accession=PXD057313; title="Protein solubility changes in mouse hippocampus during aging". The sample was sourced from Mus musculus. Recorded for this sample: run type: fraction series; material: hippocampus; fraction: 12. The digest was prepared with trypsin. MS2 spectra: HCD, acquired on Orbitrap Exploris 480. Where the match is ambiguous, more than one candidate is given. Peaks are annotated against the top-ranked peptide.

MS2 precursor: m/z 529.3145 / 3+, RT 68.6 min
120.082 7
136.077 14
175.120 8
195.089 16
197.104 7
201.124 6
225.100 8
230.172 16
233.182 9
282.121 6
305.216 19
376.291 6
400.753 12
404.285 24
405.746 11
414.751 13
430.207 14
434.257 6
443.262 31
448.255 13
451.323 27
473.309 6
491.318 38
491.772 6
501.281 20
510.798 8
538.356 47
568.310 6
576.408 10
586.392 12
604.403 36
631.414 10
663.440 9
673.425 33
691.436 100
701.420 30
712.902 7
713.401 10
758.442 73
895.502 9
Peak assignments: b4+ 691.436, y4+ 758.442, y2+ 538.356, b2+ 491.318, b3+ 604.403, b4-H2O+ 673.425, b6++ 443.262, y3+ 701.420, y1+ 451.323, b1+ 404.285, tag ion 305.216, int HG 195.089, Imm-Y 136.077, y5++ 448.255, b5++ 414.751, b3-H2O+ 586.392, b5-H2O++ 405.746, a3+ 576.408, y5+ 895.502, a4+ 663.440, int SH 225.100, int SH-CO 197.104, a1+ 376.291, b8++ 568.310, b2-H2O+ 473.309, b6-H2O++ 434.257, y6++ 491.772, int SHG 282.121, int SL 201.124
Top hit: (tmtpro)-VSLSHGYSK(tmtpro)
How sure: confident, 99%
Modifications: a TMTpro tag on the N-terminus and a TMTpro tag on K9
Molecular formula: C59[13C]14H118N14[15N]4O20
Bond coverage: 8 of 8
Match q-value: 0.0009
Species: Mus musculus